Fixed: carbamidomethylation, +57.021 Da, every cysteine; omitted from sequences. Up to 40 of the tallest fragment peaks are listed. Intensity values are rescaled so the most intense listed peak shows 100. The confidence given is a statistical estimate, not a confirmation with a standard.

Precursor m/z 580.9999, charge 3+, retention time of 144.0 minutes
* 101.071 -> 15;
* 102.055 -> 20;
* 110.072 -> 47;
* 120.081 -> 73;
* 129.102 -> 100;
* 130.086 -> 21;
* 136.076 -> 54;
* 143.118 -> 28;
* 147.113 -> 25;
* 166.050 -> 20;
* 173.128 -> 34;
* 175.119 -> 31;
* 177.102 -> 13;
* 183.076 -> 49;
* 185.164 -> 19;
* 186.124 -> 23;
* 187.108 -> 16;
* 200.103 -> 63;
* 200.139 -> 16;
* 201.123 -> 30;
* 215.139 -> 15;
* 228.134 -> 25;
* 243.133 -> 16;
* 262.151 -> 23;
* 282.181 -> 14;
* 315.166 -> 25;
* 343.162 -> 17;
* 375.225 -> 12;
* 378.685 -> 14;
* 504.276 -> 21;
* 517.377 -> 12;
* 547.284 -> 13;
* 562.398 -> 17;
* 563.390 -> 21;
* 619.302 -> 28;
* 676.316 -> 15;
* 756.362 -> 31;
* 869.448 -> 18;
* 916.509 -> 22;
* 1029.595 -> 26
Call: AQVSLNVLNDLAKVEK, probability 90%
Modifications: none
Chemical formula: C76H133N21O25
Monoisotopic mass: 1739.9781 Da
Precursor error: -0.2 ppm
Backbone bonds with an ion: 5 of 15
Protein match: Utrophin (UTRN, P46939)
Species: Homo sapiens
Observed mass: 1739.978 Da
Stretches of unproven order: A1-Q2, V3-V7, N9-K13, V14-E15
Interpreted peaks: {"101.071": "immonium Q", "102.055": "immonium E", "129.102": "y1-H2O", "130.086": "y1-NH3", "147.113": "y1", "183.076": "b2-NH3", "200.103": "b2", "315.166": "int. QVS", "343.162": "int. LND", "375.225": "y3", "916.509": "y8", "1029.595": "y9"}

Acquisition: Sample source (organism): Homo sapiens. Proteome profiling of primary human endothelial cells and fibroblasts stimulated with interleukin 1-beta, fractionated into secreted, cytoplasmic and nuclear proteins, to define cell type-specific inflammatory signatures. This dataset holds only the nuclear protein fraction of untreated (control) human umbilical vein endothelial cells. Experimental condition: strain: primary human umbilical vein endothelial cells (HUVEC); material: cells; extract: nuclear protein fraction; treatment: untreated control; method: Q Exactive, data-dependent label-free. The proteins were cleaved with trypsin. Fragmentation type: HCD.